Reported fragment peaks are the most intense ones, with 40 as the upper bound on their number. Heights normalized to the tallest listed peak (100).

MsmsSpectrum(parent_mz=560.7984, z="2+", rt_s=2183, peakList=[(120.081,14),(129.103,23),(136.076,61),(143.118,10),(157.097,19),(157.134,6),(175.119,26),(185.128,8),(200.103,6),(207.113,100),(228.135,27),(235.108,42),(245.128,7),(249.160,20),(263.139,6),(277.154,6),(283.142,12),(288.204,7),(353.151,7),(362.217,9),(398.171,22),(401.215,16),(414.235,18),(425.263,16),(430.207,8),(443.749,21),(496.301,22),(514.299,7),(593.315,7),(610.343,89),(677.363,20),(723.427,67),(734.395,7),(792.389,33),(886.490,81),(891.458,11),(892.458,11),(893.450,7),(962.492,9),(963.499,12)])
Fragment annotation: y1+ (175.119), y2+ (288.204), y3+ (425.263), y4+ (496.301), y5+ (610.343), y6+ (723.427), y6++ (362.217), y7+ (886.490), y7++ (443.749), b2+ (235.108), b3+ (398.171), y5-NH3+ (593.315), a2+ (207.113), int. IN (228.135), int. YI-CO (249.160), int. YI (277.154), F immonium (120.081), Y immonium (136.076)
Call: SFYINAHIR
Confidence: secure, 99%
Mods: none | Chemical formula: C52H77N15O13 | Calculated monoisotopic mass: 1119.5825 Da | Mass error: -0.3 ppm | Backbone bonds with an ion: 7 of 8 | Species: Homo sapiens | Precursor neutral mass: 1119.582 Da | Stretches of unproven order: S1-F2

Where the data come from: Species of origin: Homo sapiens. Protease for the digest: trypsin. Dissociation method: HCD.